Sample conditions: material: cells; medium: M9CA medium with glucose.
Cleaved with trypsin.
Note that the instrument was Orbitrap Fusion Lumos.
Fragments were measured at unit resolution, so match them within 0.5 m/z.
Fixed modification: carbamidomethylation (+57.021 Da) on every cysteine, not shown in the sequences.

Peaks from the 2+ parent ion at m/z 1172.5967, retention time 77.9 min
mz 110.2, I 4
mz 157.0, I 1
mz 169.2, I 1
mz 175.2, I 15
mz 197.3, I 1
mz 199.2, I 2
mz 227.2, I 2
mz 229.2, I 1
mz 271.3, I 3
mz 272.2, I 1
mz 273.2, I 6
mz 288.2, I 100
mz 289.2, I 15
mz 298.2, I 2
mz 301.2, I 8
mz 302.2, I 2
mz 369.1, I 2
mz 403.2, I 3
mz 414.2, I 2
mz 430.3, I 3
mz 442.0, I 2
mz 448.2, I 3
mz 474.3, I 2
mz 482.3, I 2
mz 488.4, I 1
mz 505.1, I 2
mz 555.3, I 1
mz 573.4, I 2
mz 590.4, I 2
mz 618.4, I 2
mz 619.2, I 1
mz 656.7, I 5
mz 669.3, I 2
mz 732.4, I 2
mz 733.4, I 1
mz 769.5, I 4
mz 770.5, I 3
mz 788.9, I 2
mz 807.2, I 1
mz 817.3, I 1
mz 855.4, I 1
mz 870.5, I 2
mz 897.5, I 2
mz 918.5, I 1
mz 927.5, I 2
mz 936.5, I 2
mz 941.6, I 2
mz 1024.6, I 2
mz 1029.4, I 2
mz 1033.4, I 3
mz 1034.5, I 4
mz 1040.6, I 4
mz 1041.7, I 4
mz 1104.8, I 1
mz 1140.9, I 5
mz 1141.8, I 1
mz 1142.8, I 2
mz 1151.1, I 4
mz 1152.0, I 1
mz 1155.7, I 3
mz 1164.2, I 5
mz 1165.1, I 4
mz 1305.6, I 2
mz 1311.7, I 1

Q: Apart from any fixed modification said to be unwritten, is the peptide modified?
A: Modifications to report: none.

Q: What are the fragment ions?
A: 175.2 = y(1) +R, 288.2 = y(2) +I, 403.2 = y(3) +D, 474.3 = y(4) +A, 573.4 = y(5) +V, 769.5 = y(7) +PV, 870.5 = y(8) +T, 941.6 = y(9) +A, 1040.6 = y(10) +V, 1155.7 = y(11) +D, 656.7 = y(12)^2+ +R, 301.2 = b(2) +HY, 448.2 = b(3) +F, 618.4 = b(5) +GI, 732.4 = b(6) +N, 1033.4 = b(8) +WD, 271.3 = y(2)-NH3, 430.3 = b(3)-H2O, 273.2 = a(2), 733.4 = b(6) iso1, 770.5 = y(7) iso1

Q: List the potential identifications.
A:
1. HYFGINWDRDVATPVVADIR (prob. 99%)

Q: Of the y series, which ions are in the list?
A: y1, y2, y3, y4, y5, y7, y8, y9, y10, y11 and y12.

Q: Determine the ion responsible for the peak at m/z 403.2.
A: The ion at m/z 403.2 is y(3), corresponding to the last 3 residues (DIR), charge 1+.

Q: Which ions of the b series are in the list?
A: b2, b3, b5, b6 and b8.